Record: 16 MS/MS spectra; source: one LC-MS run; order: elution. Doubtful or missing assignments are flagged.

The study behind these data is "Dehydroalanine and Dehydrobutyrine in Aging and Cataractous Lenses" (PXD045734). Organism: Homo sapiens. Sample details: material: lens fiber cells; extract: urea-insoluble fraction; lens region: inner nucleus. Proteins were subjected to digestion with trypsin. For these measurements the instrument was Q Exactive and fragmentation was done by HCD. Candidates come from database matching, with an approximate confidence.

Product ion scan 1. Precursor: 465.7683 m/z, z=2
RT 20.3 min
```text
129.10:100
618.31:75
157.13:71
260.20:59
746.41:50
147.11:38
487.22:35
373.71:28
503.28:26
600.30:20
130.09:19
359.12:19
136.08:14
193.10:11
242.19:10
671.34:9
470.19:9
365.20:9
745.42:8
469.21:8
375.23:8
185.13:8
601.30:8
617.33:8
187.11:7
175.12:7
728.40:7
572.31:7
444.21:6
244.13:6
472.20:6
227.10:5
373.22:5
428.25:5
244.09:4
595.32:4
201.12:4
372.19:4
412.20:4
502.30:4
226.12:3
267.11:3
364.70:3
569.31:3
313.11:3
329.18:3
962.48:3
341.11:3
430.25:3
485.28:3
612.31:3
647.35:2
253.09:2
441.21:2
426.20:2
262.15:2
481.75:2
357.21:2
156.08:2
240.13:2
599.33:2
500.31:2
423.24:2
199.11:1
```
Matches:
- AIKDGAN[+0.9840]IK: 99%
Explained intensity: 74%
Neutral mass: 929.522 Da
Peak labels:
* 129.10 = y1-H2O
* 130.09 = y1-NH3
* 147.11 = y1
* 157.13 = a2
* 185.13 = b2
* 242.19 = y2-H2O
* 244.09 = DGA internal
* 244.13 = KD internal
* 260.20 = y2
* 357.21 = y3-H2O
* 359.12 = DGAN[+0.9840] internal
* 364.70 = y7-H2O(2+)
* 365.20 = y7-NH3(2+)
* 372.19 = KDGA internal
* 373.71 = y7(2+)
* 375.23 = y3
* 428.25 = b4
* 430.25 = y8(2+)
* 485.28 = b5
* 503.28 = y5
* 600.30 = y6-H2O
* 618.31 = y6
* 671.34 = b7
* 728.40 = y7-H2O
* 746.41 = y7

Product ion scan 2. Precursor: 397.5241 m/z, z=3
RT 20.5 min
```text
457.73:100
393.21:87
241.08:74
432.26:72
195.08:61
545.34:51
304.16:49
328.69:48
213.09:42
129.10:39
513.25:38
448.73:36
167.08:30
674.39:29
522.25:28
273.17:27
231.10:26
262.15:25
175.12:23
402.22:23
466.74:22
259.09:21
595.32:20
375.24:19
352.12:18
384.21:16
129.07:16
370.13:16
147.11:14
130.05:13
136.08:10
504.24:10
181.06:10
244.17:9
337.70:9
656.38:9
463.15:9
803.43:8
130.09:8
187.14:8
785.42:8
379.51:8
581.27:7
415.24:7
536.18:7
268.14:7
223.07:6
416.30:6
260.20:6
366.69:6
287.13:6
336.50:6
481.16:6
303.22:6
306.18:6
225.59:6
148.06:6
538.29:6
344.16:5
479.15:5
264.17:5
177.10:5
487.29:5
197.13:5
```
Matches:
- EEEER[+0.9840]WRR: 80%
- EEEERWR[+0.9840]R: 10%
Neutral mass: 1189.550 Da
Peak labels for the first candidate:
* 175.12 = y1
* 231.10 = a2
* 241.08 = b2-H2O
* 259.09 = b2
* 337.70 = y4(2+)
* 370.13 = b3-H2O
* 393.21 = y5-H2O(2+)
* 402.22 = y5(2+)
* 457.73 = y6-H2O(2+)
* 466.74 = y6(2+)
* 522.25 = y7-H2O(2+)
* 656.38 = y4-H2O
* 674.39 = y4
* 785.42 = y5-H2O
* 803.43 = y5

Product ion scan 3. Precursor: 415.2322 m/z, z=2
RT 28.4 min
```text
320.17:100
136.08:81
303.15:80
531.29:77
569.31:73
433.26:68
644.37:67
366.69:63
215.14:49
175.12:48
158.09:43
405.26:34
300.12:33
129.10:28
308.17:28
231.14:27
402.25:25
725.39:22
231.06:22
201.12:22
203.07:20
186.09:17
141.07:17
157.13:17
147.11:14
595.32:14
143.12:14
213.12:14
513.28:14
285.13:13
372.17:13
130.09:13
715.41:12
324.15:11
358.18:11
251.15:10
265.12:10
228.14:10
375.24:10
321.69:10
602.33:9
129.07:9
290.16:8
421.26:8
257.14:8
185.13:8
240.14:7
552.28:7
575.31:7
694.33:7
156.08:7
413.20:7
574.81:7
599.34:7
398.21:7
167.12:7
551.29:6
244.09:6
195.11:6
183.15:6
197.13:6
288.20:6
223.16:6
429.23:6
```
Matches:
- NALENIR: 50%
- NALENLR: 50%
Neutral mass: 828.450 Da
Peak labels for the first candidate:
* 158.09 = a2
* 175.12 = y1
* 186.09 = b2
* 257.14 = y4-H2O(2+)
* 288.20 = y2
* 402.25 = y3
* 513.28 = y4-H2O
* 531.29 = y4
* 644.37 = y5
* 715.41 = y6

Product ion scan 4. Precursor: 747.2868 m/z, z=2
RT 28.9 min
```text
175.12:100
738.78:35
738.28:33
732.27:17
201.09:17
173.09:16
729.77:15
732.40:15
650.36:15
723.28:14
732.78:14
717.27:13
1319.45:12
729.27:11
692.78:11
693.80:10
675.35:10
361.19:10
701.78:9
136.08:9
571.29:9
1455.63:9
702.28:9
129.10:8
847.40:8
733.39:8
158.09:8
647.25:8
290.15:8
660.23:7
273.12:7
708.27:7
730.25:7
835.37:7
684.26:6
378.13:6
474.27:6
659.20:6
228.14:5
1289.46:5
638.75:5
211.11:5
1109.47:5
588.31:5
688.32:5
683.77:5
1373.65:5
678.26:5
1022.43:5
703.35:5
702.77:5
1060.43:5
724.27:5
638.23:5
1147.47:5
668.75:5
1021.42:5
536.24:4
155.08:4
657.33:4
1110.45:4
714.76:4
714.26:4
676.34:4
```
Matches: unassigned
Neutral mass: 1492.559 Da

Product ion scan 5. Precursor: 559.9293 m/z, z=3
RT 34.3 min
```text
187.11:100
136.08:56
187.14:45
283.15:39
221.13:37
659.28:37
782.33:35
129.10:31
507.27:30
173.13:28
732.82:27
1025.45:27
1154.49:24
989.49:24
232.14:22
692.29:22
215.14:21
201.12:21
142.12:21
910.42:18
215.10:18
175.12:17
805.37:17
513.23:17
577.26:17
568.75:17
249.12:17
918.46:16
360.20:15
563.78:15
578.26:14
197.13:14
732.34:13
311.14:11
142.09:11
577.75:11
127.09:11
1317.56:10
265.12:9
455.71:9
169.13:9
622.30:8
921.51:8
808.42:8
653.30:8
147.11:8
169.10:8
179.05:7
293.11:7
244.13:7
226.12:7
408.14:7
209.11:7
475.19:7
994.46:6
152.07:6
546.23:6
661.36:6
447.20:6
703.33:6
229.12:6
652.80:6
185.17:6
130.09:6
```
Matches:
- DVASYH[+15.9949]ALLDREESG: 45%
Neutral mass: 1676.766 Da
Peak labels:
* 136.08 = imm Y
* 187.11 = a2
* 215.10 = b2
* 475.19 = ASYH[+15.9949] internal
* 577.26 = y5
* 692.29 = y6
* 732.34 = y13(2+)
* 805.37 = y7
* 918.46 = y8
* 989.49 = y9

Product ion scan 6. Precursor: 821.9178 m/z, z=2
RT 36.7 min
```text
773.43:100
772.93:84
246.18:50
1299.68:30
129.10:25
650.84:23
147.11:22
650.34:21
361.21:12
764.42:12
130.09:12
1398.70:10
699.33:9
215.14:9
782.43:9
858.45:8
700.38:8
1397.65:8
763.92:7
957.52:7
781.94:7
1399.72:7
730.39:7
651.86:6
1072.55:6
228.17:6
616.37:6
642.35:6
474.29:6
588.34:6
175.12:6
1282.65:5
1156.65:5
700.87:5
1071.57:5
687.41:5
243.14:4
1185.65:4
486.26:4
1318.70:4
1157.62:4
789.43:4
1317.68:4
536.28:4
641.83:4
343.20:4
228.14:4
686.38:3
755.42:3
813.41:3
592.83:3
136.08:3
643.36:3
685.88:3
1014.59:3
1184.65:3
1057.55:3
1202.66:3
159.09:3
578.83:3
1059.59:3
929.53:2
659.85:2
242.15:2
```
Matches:
- LEKDRFS[+79.9663]VNLDVK: 99%
Explained intensity: 75%
Neutral mass: 1641.821 Da
Peak labels:
* 129.10 = y1-H2O
* 130.09 = y1-NH3
* 147.11 = y1
* 215.14 = a2
* 228.14 = NL internal
* 228.17 = y2-H2O
* 243.14 = b2
* 246.18 = y2
* 343.20 = y3-H2O
* 361.21 = y3
* 474.29 = y4
* 486.26 = b4
* 536.28 = b9-H3PO4(2+)
* 588.34 = y5
* 592.83 = b10-H3PO4(2+)
* 650.34 = b11-H3PO4(2+)
* 650.84 = b11-H3PO4(2+) 13C
* 651.86 = y11-H3PO4(2+)
* 687.41 = y6
* 699.33 = b11(2+)
* 772.93 = parent-H3PO4(2+)
* 773.43 = parent-H3PO4(2+) 13C
* 789.43 = b6
* 813.41 = parent-NH3(2+)
* 858.45 = b7-H3PO4
* 957.52 = b8-H3PO4
* 1059.59 = y9-H3PO4
* 1071.57 = b9-H3PO4
* 1184.65 = b10-H3PO4
* 1299.68 = b11-H3PO4
* 1397.65 = b11

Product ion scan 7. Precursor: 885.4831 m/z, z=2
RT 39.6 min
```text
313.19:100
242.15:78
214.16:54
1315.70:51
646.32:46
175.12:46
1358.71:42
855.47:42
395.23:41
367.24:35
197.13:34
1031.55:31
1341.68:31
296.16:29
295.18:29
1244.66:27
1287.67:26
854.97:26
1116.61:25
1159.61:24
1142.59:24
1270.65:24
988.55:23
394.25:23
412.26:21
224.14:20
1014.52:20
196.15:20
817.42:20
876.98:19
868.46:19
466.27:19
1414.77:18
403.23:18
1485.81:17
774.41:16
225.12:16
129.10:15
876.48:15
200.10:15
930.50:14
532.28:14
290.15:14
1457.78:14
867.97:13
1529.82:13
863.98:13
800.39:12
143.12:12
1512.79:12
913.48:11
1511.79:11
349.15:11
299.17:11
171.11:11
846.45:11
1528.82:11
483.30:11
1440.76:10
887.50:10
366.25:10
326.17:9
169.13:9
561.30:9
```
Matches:
- QLAVAQQTLK[+43.0058]NELDR: 90%
Explained intensity: 69%
Neutral mass: 1768.952 Da
Peak labels:
* 143.12 = AV-CO internal
* 171.11 = AV internal
* 175.12 = y1
* 200.10 = AQ internal
* 214.16 = a2
* 224.14 = b2-H2O
* 225.12 = b2-NH3
* 242.15 = b2
* 290.15 = y2
* 295.18 = b3-H2O
* 296.16 = b3-NH3
* 299.17 = VAQ internal
* 313.19 = b3
* 394.25 = b4-H2O
* 395.23 = b4-NH3
* 403.23 = y3
* 412.26 = b4
* 466.27 = b5-NH3
* 483.30 = b5
* 532.28 = y4
* 646.32 = y5
* 800.39 = y6-NH3
* 817.42 = y6
* 876.48 = parent-H2O(2+)
* 876.98 = parent-H2O(2+) 13C
* 913.48 = y7-NH3
* 930.50 = y7
* 1014.52 = y8-NH3
* 1031.55 = y8
* 1142.59 = y9-NH3
* 1159.61 = y9
* 1270.65 = y10-NH3
* 1287.67 = y10
* 1341.68 = y11-NH3
* 1358.71 = y11
* 1440.76 = y12-NH3
* 1457.78 = y12
* 1511.79 = y13-NH3
* 1512.79 = y13-NH3 13C
* 1528.82 = y13
* 1529.82 = y13 13C

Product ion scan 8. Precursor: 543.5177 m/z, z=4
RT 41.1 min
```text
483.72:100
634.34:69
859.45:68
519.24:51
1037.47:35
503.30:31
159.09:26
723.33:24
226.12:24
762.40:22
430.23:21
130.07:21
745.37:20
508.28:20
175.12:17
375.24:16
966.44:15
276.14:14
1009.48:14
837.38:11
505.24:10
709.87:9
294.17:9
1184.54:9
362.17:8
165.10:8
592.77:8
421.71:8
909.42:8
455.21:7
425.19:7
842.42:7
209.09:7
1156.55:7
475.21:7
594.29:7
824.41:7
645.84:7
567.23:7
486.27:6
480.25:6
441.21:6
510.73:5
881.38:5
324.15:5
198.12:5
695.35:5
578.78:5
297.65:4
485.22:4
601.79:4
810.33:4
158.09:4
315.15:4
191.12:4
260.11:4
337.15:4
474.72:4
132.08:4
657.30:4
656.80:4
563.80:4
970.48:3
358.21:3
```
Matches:
- RHWNEWGAFQPQMQSLR: 99%
Explained intensity: 83%
Neutral mass: 2170.042 Da
Peak labels:
* 158.09 = y1-NH3
* 159.09 = imm W
* 175.12 = y1
* 198.12 = QP-CO internal
* 226.12 = QP internal
* 260.11 = QM internal
* 276.14 = FQ internal
* 294.17 = b2
* 297.65 = b4(2+)
* 315.15 = WGA internal
* 324.15 = HW internal
* 358.21 = y3-NH3
* 362.17 = b5(2+)
* 375.24 = y3
* 421.71 = y7-NH3(2+)
* 430.23 = y7(2+)
* 455.21 = b6(2+)
* 474.72 = b7-H2O(2+)
* 475.21 = b7-NH3(2+)
* 480.25 = b3
* 483.72 = b7(2+)
* 485.22 = QPQM internal
* 486.27 = y4-NH3
* 503.30 = y4
* 510.73 = b8-NH3(2+)
* 519.24 = b8(2+)
* 567.23 = HWNE internal
* 592.77 = b9(2+)
* 594.29 = b4
* 634.34 = y5
* 656.80 = b10(2+)
* 657.30 = b10(2+) 13C
* 723.33 = b5
* 745.37 = y6-NH3
* 762.40 = y6
* 842.42 = y7-NH3
* 859.45 = y7
* 909.42 = b6
* 966.44 = b7
* 970.48 = y8-NH3
* 1009.48 = a8
* 1037.47 = b8
* 1156.55 = a9
* 1184.54 = b9

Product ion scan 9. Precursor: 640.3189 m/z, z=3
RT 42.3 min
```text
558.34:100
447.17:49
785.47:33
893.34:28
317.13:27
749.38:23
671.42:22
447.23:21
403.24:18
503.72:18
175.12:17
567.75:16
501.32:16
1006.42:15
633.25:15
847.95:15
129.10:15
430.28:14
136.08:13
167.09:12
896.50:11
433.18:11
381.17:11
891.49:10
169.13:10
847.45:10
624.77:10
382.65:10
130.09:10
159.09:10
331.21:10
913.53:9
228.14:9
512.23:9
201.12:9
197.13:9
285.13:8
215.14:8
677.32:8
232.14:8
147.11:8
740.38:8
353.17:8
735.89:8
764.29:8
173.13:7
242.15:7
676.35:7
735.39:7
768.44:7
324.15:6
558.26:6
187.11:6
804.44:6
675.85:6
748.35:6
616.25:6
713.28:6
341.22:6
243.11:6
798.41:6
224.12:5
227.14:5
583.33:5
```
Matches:
- [+57.0215]-HWHDMELQNLGAVVGR: 30%
- HWH[+57.0215]DMELQNLGAVVGR: 30%
- H[+57.0215]WHDMELQNLGAVVGR: 10%
- HWHD[+57.0215]MELQNLGAVVGR: 5%
Neutral mass: 1917.935 Da
Peak labels for the first candidate:
* 159.09 = imm W
* 167.09 = a1
* 175.12 = y1
* 228.14 = NL internal
* 232.14 = y2
* 242.15 = LQ internal
* 243.11 = QN internal
* 317.13 = b4(2+)
* 324.15 = WH internal
* 331.21 = y3
* 341.22 = LGAV internal
* 353.17 = a2
* 381.17 = b2
* 382.65 = b5(2+)
* 430.28 = y4
* 447.17 = b6(2+)
* 501.32 = y5
* 503.72 = b7(2+)
* 558.34 = y6
* 567.75 = b8(2+)
* 616.25 = b9-NH3(2+)
* 624.77 = b9(2+)
* 633.25 = b4
* 671.42 = y7
* 764.29 = b5
* 768.44 = y8-NH3
* 785.47 = y8
* 893.34 = b6
* 896.50 = y9-NH3
* 913.53 = y9
* 1006.42 = b7

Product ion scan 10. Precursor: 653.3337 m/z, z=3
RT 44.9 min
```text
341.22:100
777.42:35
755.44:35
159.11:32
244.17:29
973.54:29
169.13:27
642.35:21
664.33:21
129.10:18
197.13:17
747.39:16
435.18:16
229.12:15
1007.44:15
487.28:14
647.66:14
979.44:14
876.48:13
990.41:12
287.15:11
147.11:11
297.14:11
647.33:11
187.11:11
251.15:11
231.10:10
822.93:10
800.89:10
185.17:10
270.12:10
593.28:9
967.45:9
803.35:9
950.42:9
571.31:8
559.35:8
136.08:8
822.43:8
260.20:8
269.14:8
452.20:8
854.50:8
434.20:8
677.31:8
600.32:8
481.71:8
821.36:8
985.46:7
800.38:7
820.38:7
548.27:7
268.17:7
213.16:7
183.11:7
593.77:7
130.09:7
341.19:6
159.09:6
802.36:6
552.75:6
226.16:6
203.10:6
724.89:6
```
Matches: none found
Neutral mass: 1956.979 Da

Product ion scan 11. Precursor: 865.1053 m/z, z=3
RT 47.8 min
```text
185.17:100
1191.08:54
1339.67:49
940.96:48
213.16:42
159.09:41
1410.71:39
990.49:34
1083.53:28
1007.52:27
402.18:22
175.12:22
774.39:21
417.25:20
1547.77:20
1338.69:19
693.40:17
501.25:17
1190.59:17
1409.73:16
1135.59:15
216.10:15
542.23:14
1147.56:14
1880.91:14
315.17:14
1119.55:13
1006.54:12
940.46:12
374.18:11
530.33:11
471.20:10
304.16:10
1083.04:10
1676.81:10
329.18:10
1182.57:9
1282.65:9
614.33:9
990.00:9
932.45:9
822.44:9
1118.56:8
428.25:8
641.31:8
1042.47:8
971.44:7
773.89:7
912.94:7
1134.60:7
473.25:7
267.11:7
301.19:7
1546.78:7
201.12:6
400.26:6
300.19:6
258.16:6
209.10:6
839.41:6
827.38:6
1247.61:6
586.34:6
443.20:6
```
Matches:
- VLSGAWVGFEHAGFQGQQ[+0.9840]YILER: 95%
Explained intensity: 75%
Neutral mass: 2592.294 Da
Peak labels:
* 159.09 = imm W
* 175.12 = y1
* 185.17 = a2
* 201.12 = LS internal
* 209.10 = HA internal
* 213.16 = b2
* 216.10 = SGA internal
* 267.11 = EH internal
* 300.19 = b3
* 304.16 = y2
* 329.18 = LSGA internal
* 402.18 = SGAW internal
* 417.25 = y3
* 428.25 = b5
* 530.33 = y4
* 586.34 = a6
* 614.33 = b6
* 693.40 = y5
* 774.39 = y13(2+)
* 822.44 = y6
* 932.45 = y16-NH3(2+)
* 940.96 = y16(2+)
* 990.49 = y17(2+)
* 1007.52 = y8
* 1083.53 = y18(2+)
* 1118.56 = y9-NH3
* 1135.59 = y9
* 1147.56 = y20(2+)
* 1182.57 = y21-NH3(2+)
* 1191.08 = y21(2+)
* 1247.61 = y22(2+)
* 1282.65 = y10
* 1339.67 = y11
* 1410.71 = y12
* 1547.77 = y13
* 1676.81 = y14
* 1880.91 = y16

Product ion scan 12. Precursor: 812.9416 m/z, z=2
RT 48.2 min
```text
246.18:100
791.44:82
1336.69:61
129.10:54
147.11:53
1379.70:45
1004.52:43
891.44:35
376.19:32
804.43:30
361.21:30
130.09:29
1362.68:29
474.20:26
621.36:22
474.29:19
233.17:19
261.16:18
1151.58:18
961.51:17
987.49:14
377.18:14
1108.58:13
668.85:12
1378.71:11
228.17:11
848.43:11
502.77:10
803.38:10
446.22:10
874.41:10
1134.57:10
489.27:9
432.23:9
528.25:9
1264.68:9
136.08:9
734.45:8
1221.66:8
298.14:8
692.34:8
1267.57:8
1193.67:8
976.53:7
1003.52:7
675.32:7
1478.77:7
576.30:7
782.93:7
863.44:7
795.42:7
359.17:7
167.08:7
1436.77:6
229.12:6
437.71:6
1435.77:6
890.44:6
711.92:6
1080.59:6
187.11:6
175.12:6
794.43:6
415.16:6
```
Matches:
- SDRDK[+43.0058]FVIFLDVK: 90%
Explained intensity: 66%
Neutral mass: 1623.869 Da
Peak labels:
* 129.10 = y1-H2O
* 130.09 = y1-NH3
* 147.11 = y1
* 228.17 = y2-H2O
* 229.12 = LD internal
* 233.17 = IF-CO internal
* 246.18 = y2
* 261.16 = IF internal
* 359.17 = b3
* 361.21 = y3
* 376.19 = FLD internal
* 437.71 = b7-NH3(2+)
* 446.22 = b7(2+)
* 474.20 = b4
* 474.29 = y4
* 489.27 = IFLD internal
* 502.77 = b8(2+)
* 576.30 = b9(2+)
* 621.36 = y5
* 711.92 = y11(2+)
* 734.45 = y6
* 804.43 = parent-NH3(2+)
* 863.44 = a7
* 874.41 = b7-NH3
* 891.44 = b7
* 976.53 = a8
* 987.49 = b8-NH3
* 1004.52 = b8
* 1134.57 = b9-NH3
* 1151.58 = b9
* 1264.68 = b10
* 1362.68 = b11-NH3
* 1379.70 = b11
* 1478.77 = b12

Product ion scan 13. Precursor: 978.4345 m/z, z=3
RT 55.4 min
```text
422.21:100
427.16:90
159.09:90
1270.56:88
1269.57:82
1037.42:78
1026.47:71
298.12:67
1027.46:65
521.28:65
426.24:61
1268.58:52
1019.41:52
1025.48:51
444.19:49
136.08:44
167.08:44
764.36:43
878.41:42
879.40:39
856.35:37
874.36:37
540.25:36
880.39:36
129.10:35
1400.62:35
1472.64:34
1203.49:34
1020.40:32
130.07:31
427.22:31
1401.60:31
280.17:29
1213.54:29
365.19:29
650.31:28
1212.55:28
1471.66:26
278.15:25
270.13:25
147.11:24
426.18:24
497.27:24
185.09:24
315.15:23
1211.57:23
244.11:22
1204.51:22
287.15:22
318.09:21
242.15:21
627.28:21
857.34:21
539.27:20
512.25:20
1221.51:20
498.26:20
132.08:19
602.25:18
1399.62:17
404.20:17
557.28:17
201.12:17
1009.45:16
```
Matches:
- QWEISDDYPSLQAMGWFN[+0.9840]NEVGSMK: 50%
- QWEISDDYPSLQ[+0.9840]AMGWFNNEVGSMK: 30%
Neutral mass: 2932.282 Da
Peak labels for the first candidate:
* 129.10 = y1-H2O
* 136.08 = imm Y
* 147.11 = y1
* 159.09 = imm W
* 167.08 = PS-H2O internal
* 185.09 = PS internal
* 201.12 = IS internal
* 242.15 = LQ internal
* 278.15 = y2
* 287.15 = a2
* 298.12 = b2-NH3
* 315.15 = b2
* 318.09 = SDD internal
* 365.19 = y3
* 404.20 = y4-H2O
* 422.21 = y4
* 426.18 = b3-H2O
* 426.24 = PSLQ internal
* 427.16 = b3-NH3
* 444.19 = b3
* 497.27 = PSLQA internal
* 521.28 = y5
* 539.27 = b4-H2O
* 540.25 = b4-NH3
* 627.28 = b5-NH3
* 650.31 = y6
* 764.36 = y7
* 856.35 = b7-H2O
* 857.34 = b7-NH3
* 874.36 = b7
* 879.40 = y8
* 1009.45 = y9-NH3
* 1019.41 = b8-H2O
* 1020.40 = b8-NH3
* 1026.47 = y9
* 1037.42 = b8
* 1203.49 = b10-H2O
* 1212.55 = y10
* 1221.51 = b10
* 1269.57 = y11
* 1400.62 = y12
* 1471.66 = y13

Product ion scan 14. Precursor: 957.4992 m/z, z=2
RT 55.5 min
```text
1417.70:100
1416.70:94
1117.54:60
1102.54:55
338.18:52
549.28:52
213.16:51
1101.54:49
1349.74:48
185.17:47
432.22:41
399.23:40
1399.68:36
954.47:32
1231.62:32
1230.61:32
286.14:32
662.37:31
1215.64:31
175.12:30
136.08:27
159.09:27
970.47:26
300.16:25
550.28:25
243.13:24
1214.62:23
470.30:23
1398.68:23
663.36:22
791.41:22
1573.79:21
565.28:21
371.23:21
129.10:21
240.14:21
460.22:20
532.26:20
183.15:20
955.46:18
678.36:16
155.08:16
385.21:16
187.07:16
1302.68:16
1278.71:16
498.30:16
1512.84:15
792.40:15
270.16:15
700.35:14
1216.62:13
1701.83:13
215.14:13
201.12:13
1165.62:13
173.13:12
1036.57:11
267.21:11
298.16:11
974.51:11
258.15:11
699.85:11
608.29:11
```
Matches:
- VLEGVW[+15.9949]IFYELPNYR: 70%
Neutral mass: 1912.984 Da
Peak labels:
* 136.08 = imm Y
* 159.09 = imm W
* 175.12 = y1
* 185.17 = a2
* 187.07 = EG internal
* 213.16 = b2
* 215.14 = LE-CO internal
* 243.13 = LE internal
* 286.14 = EGV internal
* 300.16 = LEG internal
* 338.18 = y2
* 371.23 = a4
* 399.23 = b4
* 470.30 = a5
* 498.30 = b5
* 532.26 = y4-NH3
* 549.28 = y4
* 662.37 = y5
* 699.85 = y10-H2O(2+)
* 700.35 = y10-NH3(2+)
* 791.41 = y6
* 954.47 = y7
* 1101.54 = y8
* 1102.54 = y8 13C
* 1214.62 = y9
* 1398.68 = y10-H2O
* 1399.68 = y10-NH3
* 1416.70 = y10
* 1417.70 = y10 13C
* 1701.83 = y13

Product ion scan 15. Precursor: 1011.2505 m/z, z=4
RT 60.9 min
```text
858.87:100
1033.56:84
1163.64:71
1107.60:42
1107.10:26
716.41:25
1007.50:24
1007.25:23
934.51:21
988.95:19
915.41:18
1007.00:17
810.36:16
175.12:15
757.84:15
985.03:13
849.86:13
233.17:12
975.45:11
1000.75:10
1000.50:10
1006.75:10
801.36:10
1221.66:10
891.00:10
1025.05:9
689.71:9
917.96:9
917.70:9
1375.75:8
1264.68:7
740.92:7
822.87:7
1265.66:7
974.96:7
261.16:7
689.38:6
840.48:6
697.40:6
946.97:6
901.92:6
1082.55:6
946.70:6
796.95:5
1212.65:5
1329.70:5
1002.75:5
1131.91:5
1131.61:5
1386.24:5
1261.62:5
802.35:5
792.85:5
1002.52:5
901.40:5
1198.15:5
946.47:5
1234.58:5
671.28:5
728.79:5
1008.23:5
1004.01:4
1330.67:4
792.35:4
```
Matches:
- LFDQFFGEHLLESDLFPTSTSLSPFYLRPPSFLR with a calcium ion in place of two protons (+37.947 Da); the site is not settled: 40%
Neutral mass: 4040.973 Da
Peak labels:
* 175.12 = y1
* 233.17 = a2
* 261.16 = b2
* 689.38 = y18(3+)
* 689.71 = y18(3+) 13C
* 716.41 = y6
* 757.84 = b12(2+)
* 792.35 = b13-H2O(2+)
* 792.85 = b13-NH3(2+)
* 796.95 = y13(2+)
* 801.36 = b13(2+)
* 840.48 = y14(2+)
* 849.86 = b14-H2O(2+)
* 858.87 = b14(2+)
* 891.00 = y15(2+)
* 915.41 = b15(2+)
* 934.51 = y16(2+)
* 985.03 = y17(2+)
* 988.95 = b16(2+)
* 1006.75 = parent-H2O(4+)
* 1007.00 = parent-NH3(4+)
* 1007.25 = parent-NH3(4+) 13C
* 1007.50 = parent-NH3(4+) 13C2
* 1025.05 = y18-NH3(2+)
* 1033.56 = y18(2+)
* 1107.10 = y19(2+)
* 1107.60 = y19(2+) 13C
* 1163.64 = y20(2+)
* 1264.68 = y22(2+)
* 1375.75 = y11-NH3

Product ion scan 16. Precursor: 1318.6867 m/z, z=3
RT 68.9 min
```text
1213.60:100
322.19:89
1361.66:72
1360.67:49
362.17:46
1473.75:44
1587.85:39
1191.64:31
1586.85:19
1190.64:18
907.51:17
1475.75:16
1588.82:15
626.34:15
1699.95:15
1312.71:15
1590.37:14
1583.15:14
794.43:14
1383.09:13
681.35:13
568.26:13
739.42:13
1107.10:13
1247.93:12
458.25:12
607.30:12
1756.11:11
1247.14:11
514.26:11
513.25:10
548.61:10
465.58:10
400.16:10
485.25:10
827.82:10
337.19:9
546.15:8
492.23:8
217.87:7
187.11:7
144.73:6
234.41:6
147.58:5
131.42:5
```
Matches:
- FVDVLGLEEESLGSVPAPAC[+57.0215]ALLLLFPLTAQHEN[+0.9840]FR: 85%
Explained intensity: 61%
Neutral mass: 3953.038 Da
Peak labels:
* 187.11 = SV internal
* 322.19 = y2
* 337.19 = PAPA internal
* 362.17 = b3
* 400.16 = APAC[+57.0215] internal
* 513.25 = PAC[+57.0215]AL internal
* 568.26 = PAPAC[+57.0215]A internal
* 607.30 = y10(2+)
* 626.34 = PAC[+57.0215]ALL internal
* 1190.64 = y21(2+)
* 1213.60 = y10
* 1360.67 = y11
* 1361.66 = y11 13C
* 1473.75 = y12
* 1475.75 = b14
* 1586.85 = y13
* 1699.95 = y14